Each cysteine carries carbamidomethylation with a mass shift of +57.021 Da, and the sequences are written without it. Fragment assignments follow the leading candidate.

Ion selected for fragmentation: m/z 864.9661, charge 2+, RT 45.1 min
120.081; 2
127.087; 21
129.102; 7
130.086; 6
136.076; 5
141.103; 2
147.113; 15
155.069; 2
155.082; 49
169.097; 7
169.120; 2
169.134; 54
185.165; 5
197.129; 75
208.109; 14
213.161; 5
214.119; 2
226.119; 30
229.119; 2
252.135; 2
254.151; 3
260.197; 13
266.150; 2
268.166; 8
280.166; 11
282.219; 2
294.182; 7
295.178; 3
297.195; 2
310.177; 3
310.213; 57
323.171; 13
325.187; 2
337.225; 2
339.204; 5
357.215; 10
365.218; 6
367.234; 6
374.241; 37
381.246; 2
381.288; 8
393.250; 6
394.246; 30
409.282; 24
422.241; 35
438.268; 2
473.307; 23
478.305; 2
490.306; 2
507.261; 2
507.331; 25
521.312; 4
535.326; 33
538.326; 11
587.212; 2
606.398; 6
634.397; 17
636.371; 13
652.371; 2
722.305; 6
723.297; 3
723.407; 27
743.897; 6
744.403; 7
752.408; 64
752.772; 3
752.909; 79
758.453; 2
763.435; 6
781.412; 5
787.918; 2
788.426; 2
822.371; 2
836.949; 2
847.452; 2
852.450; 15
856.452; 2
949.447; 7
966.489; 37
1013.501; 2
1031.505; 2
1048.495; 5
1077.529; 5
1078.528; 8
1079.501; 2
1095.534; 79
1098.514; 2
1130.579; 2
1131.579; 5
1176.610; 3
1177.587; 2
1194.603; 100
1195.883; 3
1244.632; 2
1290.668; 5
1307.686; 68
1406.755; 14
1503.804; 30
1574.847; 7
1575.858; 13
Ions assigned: 127.087 a2 | 129.102 y1-H2O | 130.086 y1-NH3 | 136.076 Y immonium | 141.103 int. PA-CO | 147.113 y1 | 155.082 b2 | 169.097 int. PA | 169.134 int. PV-CO | 185.165 int. VI-CO | 197.129 int. PV | 208.109 b3-H2O | 213.161 int. VI | 214.119 int. VN | 226.119 b3 | 229.119 int. VE | 260.197 y2 | 266.150 int. PAP | 268.166 int. APV | 295.178 a4 | 310.213 int. PVI | 323.171 b4 | 357.215 y3-NH3 | 365.218 int. PAPV | 374.241 y3 | 394.246 a5 | 409.282 int. PVIV | 422.241 b5 | 473.307 y4 | 478.305 int. PAPVI | 507.331 a6 | 535.326 b6 | 538.326 int. PVIVE | 606.398 a7 | 634.397 b7 | 636.371 y5 | 652.371 int. PVIVEN | 723.407 y6 | 743.897 y13-NH3++ | 744.403 y13-NH3++ iso1 | 752.408 y13++ | 752.909 y13++ iso1 | 763.435 b8 | 852.450 y7 | 856.452 p-NH3++ | 966.489 y8 | 1077.529 y9-H2O | 1095.534 y9 | 1177.587 y10-NH3 | 1194.603 y10 | 1290.668 y11-NH3 | 1307.686 y11 | 1406.755 y12 | 1503.804 y13 | 1574.847 y14 | 1575.858 y14 iso1
Likeliest peptide: GPAPVIVENESYVNLK, 99%
Modifications: none | Theoretical neutral mass: 1727.9094 Da | Error: +4.8 ppm | Cleavages seen: 14 of 15 | Source protein: Putative ATP-dependent RNA helicase DHX57 (DHX57, Q6P158) | Neutral mass: 1727.918 Da | Residues whose order the peaks leave open: G1-P2

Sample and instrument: Taxon: Homo sapiens. Fragmentation used: HCD.